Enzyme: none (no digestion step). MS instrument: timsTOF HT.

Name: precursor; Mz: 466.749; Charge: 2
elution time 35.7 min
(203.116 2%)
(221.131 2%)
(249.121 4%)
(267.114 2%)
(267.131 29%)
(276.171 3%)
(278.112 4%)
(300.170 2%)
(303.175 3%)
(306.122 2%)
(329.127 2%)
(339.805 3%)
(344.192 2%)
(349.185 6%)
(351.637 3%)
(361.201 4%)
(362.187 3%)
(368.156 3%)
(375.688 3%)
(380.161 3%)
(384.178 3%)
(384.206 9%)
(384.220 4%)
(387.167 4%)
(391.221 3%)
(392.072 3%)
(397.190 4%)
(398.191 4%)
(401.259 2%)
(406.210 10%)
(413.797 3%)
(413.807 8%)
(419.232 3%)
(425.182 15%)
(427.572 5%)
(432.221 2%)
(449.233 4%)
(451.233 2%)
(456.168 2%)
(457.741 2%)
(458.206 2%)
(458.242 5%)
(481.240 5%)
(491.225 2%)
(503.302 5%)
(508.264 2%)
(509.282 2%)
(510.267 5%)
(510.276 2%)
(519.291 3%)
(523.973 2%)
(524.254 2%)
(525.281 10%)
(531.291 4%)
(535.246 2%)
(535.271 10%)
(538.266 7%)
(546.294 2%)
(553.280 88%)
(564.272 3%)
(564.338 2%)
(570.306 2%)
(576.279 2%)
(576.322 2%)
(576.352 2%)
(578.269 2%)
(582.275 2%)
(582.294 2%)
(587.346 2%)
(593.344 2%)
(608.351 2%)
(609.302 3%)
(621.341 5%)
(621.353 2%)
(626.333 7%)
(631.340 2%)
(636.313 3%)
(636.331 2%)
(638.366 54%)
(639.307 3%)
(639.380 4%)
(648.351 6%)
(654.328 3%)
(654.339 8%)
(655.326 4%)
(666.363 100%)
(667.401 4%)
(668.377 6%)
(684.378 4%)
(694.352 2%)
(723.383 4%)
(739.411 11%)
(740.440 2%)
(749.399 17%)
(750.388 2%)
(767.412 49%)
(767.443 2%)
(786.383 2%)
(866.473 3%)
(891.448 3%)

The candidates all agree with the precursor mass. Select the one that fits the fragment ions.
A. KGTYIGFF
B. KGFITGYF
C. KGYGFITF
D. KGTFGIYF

KGYGFITF, choice C.

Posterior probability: 0.85
Other possibilities: NYKFITF | 0.10
Assigned peaks, assuming the first: 249.121 (y(2)-H2O), 267.131 (y(2)), 278.112 (internal GYG), 349.185 (b(3)), 384.206 (b(7)²⁺), 406.210 (b(4)), 419.232 (internal GFIT), 425.182 (internal GYGF), 457.741 (precursor-H2O²⁺), 458.242 (precursor-NH3²⁺), 509.282 (y(4)-H2O), 525.281 (a(5)), 535.271 (b(5)-H2O), 553.280 (b(5)), 638.366 (a(6)), 648.351 (b(6)-H2O), 666.363 (b(6)), 739.411 (a(7)), 749.399 (b(7)-H2O), 750.388 (b(7)-NH3), 767.412 (b(7)), 786.383 (y(7)-H2O)